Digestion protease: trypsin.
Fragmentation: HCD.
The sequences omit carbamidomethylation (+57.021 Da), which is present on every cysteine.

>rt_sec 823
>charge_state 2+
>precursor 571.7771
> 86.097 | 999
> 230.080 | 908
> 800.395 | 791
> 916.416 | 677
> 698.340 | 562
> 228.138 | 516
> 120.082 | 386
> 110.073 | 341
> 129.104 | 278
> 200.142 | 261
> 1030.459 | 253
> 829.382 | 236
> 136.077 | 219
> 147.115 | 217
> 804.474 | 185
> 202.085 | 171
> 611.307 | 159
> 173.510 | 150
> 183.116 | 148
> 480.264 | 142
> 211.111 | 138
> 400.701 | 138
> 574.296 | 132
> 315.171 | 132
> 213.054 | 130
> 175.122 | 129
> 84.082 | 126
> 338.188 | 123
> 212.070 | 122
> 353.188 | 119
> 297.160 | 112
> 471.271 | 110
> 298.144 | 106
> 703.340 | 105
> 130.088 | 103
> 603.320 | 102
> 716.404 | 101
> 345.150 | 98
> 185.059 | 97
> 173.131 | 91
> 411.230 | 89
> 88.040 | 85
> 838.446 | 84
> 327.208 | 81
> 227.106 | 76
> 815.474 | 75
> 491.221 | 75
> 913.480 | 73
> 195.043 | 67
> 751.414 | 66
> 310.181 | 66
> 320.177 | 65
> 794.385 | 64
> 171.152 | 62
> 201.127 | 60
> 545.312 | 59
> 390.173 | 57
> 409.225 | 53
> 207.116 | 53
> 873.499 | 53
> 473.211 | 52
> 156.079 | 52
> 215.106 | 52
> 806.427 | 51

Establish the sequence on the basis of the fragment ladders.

Precursor: m/z 571.7771; charge: 2+; neutral mass: 1141.540 Da.

y series, C-terminal end first, starting from the mass of water plus a proton (19.018):
y1 147.115: +128.097 = K
y2 310.181: +163.066 = Y
y3 411.230: +101.049 = T
y4 574.296: +163.066 = Y
y5 703.340: +129.044 = E
y6 800.395: +97.055 = P
y7 913.480: +113.085 = L/I
Whole peptide (MH+) minus the last y ion: 229.07 = possibly D + N

Sequence with mass gaps: [229.07]LPEYTYK. L = Leu or Ile.

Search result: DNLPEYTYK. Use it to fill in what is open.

DN accounts for the 229.07 gap (calc. 229.070).
Its calculated mass is 1141.529 Da, and the precursor gives 1141.540.

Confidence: confident
Peak labels: imm. L/I at 86.097, b2 at 230.080, y6 at 800.395, y1-H2O at 129.104, imm. Y at 136.077, y1 at 147.115, a2 at 202.085, y6 2+ at 400.701, y4 at 574.296, a3 at 315.171, b2-NH3 at 213.054, imm. K-NH3 at 84.082, b2-H2O at 212.070, y5 at 703.340, y1-NH3 at 130.088, y3 at 411.230, a1 at 88.040, int(PEYT) at 491.221, y7 at 913.480, y2 at 310.181, int(PEY) at 390.173